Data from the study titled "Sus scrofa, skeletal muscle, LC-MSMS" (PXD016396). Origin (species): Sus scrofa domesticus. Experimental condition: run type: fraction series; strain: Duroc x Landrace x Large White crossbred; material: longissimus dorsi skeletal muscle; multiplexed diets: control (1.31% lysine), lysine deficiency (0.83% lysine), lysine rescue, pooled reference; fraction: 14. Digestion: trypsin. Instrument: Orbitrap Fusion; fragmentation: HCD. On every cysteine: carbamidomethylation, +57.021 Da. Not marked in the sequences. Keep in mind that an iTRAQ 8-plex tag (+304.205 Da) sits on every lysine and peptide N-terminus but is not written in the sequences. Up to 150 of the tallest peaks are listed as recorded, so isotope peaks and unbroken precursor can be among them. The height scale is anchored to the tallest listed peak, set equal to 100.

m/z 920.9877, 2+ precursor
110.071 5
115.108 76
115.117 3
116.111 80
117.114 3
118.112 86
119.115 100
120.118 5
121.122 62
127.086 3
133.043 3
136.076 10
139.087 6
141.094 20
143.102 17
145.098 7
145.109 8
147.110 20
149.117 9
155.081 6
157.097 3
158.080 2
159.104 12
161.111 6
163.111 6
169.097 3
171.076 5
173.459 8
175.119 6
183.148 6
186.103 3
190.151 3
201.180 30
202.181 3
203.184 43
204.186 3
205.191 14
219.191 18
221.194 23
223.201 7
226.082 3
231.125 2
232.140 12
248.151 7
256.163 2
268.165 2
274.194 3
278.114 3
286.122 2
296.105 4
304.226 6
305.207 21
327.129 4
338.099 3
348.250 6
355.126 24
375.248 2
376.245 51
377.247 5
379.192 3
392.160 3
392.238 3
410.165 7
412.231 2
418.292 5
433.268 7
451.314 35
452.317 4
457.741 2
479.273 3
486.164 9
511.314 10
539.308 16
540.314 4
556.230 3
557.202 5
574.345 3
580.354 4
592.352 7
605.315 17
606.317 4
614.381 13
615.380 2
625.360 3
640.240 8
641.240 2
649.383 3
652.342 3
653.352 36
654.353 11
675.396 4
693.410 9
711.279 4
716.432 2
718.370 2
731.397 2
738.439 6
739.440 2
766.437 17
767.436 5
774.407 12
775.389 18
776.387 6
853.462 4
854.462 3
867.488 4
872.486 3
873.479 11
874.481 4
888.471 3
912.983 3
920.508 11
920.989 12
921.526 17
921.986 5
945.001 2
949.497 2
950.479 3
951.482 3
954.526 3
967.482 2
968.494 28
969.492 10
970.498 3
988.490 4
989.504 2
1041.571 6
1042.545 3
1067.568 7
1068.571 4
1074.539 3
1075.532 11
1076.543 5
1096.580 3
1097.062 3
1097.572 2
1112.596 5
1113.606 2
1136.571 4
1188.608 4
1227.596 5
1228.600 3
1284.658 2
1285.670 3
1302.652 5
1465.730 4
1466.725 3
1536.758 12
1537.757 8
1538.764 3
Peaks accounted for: 119.12 reporter | 118.11 reporter | 116.11 reporter | 115.11 reporter | 121.12 reporter | 376.25 b1 | 653.35 b3 | 451.31 y1 | 968.49 b6 | 766.44 b4 | 539.31 b2 | 614.38 y2 | 920.99 parent++ | 774.41 y3 | 873.48 y4 | 654.35 b3 iso1 | 1075.53 y6 | 136.08 immonium Y | 969.49 b6 iso1 | 511.31 a2 | 1067.57 b7 | 738.44 a4 | 348.25 a1 | 1302.65 y8 | 377.25 b1 iso1 | 1076.54 y6 iso1 | 1227.60 b8 | 120.12 reporter | 767.44 b4 iso1 | 853.46 b5 | 1465.73 y9 | 874.48 y4 iso1 | 540.31 b2 iso1 | 1188.61 y7 | 988.49 y5 | 1068.57 b7 iso1 | 452.32 y1 iso1 | 1466.73 y9 iso1 | 1228.60 b8 iso1 | 117.11 reporter | 970.50 b6 iso2 | 1285.67 y8-H2O iso1 | 625.36 a3 | 115.12 reporter | 133.04 immonium C(cam) | 854.46 b5 iso1 | 950.48 b6-H2O | 951.48 b6-H2O iso1 | 739.44 a4 iso1 | 1284.66 y8-H2O | 615.38 y2 iso1
First choice: AYNISDVCYK, 99%
Monoisotopic mass: 1839.9650 Da
Intensity explained: 55%
Bond coverage: 9 of 9
Observed mass: 1839.961 Da
Cleavage: one end was not made by the enzyme